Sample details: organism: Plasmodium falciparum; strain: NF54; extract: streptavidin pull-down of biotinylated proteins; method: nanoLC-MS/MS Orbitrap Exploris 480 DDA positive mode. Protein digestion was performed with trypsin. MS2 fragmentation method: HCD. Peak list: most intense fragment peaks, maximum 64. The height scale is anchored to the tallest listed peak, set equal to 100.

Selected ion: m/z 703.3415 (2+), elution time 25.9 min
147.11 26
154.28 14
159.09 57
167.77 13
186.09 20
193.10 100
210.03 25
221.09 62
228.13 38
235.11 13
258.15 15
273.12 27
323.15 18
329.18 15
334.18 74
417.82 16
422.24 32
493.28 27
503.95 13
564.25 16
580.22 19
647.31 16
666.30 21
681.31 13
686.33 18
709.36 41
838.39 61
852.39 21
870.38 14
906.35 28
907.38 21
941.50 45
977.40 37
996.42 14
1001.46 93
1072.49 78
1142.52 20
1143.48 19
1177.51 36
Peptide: GYIAYESEAFQK
Probability: 99%
PTMs: none
Molecular formula: C65H92N14O21
Theoretical neutral mass: 1404.6561 Da
Backbone bonds with an ion: 8 of 11
Peak annotations:
147.11 26 y1
154.28 14 unknown
159.09 57 unknown
167.77 13 unknown
186.09 20 unknown
193.10 100 a2
210.03 25 unknown
221.09 62 b2
228.13 38 unknown
235.11 13 int(AY)
258.15 15 y2-17
273.12 27 unknown
323.15 18 unknown
329.18 15 unknown
334.18 74 b3
417.82 16 unknown
422.24 32 y3
493.28 27 y4
503.95 13 unknown
564.25 16 unknown
580.22 19 unknown
647.31 16 unknown
666.30 21 y11-17(2+)
681.31 13 unknown
686.33 18 unknown
709.36 41 y6
838.39 61 y7
852.39 21 unknown
870.38 14 unknown
906.35 28 unknown
907.38 21 unknown
941.50 45 unknown
977.40 37 unknown
996.42 14 unknown
1001.46 93 y8
1072.49 78 y9
1142.52 20 unknown
1143.48 19 unknown
1177.51 36 unknown